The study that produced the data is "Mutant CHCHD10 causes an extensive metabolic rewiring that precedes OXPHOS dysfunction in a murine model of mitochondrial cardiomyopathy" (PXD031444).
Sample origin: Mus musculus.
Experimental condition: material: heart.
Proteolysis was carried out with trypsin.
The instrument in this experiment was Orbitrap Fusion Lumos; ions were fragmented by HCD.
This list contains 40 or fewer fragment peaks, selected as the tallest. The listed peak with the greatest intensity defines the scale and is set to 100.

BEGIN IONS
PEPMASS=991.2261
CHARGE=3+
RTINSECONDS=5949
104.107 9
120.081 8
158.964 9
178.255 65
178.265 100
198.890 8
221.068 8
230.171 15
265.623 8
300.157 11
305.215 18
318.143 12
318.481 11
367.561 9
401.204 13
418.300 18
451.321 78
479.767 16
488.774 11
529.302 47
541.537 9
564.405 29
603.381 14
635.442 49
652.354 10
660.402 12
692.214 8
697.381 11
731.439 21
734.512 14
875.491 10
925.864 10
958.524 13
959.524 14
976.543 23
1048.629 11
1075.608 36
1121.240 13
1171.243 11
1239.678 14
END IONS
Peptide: (tmtpro)-IGQGASGTVYTALDIATGQEVAIK(tmtpro)
Confidence: 0.99
Modified residues: a TMTpro tag on the N-terminus and a TMTpro tag on K24; Formula: C119[13C]14H221N29[15N]4O42; Monoisotopic mass: 2970.6523 Da; Error: +1.4 ppm; Protein match: Serine/threonine-protein kinase PAK 3 (Pak3, Q61036); Location: 289-312; Neutral mass: 2970.656 Da; Residues the ladder does not order: G2-Q3, S6-G7, Y10-T17, G18-E20
Ions assigned: y1 = 451.321; y2 = 564.405; y3 = 635.442; y4 = 734.512; y7 = 1048.629; b1 = 418.300; b3 = 603.381; b4 = 660.402; b5 = 731.439; b7 = 875.491; b8 = 976.543; b9 = 1075.608; b8-H2O = 958.524; int ALD = 300.157; int TALD = 401.204; cleaved tag = 305.215; b8-H2O isotope = 959.524